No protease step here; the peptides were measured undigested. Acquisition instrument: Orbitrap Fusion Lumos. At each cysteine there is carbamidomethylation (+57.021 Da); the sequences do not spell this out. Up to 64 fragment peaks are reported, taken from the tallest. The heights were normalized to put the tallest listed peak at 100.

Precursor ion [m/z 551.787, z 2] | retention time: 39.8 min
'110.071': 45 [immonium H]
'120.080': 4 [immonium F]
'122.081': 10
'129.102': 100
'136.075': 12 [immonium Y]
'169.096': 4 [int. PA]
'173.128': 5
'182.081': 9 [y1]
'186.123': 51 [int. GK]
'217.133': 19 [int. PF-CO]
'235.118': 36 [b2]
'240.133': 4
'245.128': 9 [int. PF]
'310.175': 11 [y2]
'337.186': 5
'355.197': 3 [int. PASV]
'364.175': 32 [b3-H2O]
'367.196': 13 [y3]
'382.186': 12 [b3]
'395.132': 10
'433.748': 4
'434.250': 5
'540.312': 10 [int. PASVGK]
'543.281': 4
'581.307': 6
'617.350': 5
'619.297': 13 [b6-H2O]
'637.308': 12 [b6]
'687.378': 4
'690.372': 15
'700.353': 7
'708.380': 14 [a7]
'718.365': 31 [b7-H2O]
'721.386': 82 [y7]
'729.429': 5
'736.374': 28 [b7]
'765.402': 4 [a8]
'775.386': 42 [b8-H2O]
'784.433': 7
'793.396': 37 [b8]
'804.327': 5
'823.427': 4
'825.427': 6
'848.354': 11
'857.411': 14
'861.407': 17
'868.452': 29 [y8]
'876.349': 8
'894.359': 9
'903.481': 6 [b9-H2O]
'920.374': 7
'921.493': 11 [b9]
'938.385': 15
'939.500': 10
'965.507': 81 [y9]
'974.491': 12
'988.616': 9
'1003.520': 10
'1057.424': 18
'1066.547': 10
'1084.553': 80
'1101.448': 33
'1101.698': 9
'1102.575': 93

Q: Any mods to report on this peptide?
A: Nope.

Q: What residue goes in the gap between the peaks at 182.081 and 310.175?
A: The match is lysine (K): gap 128.094, residue mass 128.095.

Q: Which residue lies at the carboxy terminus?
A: Tyrosine [Y].

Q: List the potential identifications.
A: HPFPASVGKY
Confidence: secure

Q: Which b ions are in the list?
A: b2, b3, b6, b7, b8 and b9.

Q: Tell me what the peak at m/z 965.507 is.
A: Ion y9 is the peak at m/z 965.507: the last 9 residues (PFPASVGKY), charge 1+.

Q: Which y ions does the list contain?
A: y1, y2, y3, y7, y8 and y9.

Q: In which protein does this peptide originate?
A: Neurogenic locus notch homolog protein 2 (NOTCH2, Q04721, Homo sapiens), residues 2374 to 2383.